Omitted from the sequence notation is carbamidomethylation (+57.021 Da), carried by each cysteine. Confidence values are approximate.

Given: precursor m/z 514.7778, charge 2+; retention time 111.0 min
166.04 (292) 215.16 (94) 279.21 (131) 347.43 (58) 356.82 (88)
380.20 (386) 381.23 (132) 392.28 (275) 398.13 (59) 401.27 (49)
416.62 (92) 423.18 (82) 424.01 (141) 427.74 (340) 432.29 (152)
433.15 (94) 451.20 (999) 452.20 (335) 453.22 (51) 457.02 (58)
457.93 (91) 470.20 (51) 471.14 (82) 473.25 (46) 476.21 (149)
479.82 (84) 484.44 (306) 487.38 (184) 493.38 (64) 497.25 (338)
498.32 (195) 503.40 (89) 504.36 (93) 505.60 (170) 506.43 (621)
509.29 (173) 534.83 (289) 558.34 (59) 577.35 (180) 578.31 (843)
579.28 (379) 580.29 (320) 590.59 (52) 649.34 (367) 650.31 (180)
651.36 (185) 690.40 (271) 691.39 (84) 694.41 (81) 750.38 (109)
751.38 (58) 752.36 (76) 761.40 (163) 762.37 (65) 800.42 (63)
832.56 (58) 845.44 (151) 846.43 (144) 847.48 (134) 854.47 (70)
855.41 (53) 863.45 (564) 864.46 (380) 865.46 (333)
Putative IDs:
1. IFM[+15.9949]GLATIF (high, 99%)
Monoisotopic mass: 1027.5412 Da
Explained intensity: 42%
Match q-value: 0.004
Species: Escherichia coli
Measured neutral mass: 1027.541 Da
Residues whose order the peaks leave open: I1-L5
Fragment ions: y1 (166.04), y2 (279.21), y3 or a3 (380.20), y4 (451.20), y4 isotope (452.20), b5 (578.31), b5 isotope (579.28), b6 (649.34), b6 isotope (650.31), b7 (750.38), b7 isotope (751.38), b8-H2O (845.44), b8 (863.45), b8 isotope (864.46)

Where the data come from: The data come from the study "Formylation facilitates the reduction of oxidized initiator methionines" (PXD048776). The biological material was derived from Escherichia coli. Recorded for this sample: method: C18 nanoLC, Orbitrap Fusion Lumos, positive mode, DDA CID. Peptides were produced with trypsin as the protease. The fragments were produced by CID. The fragment scans are low resolution (about ±0.5 m/z).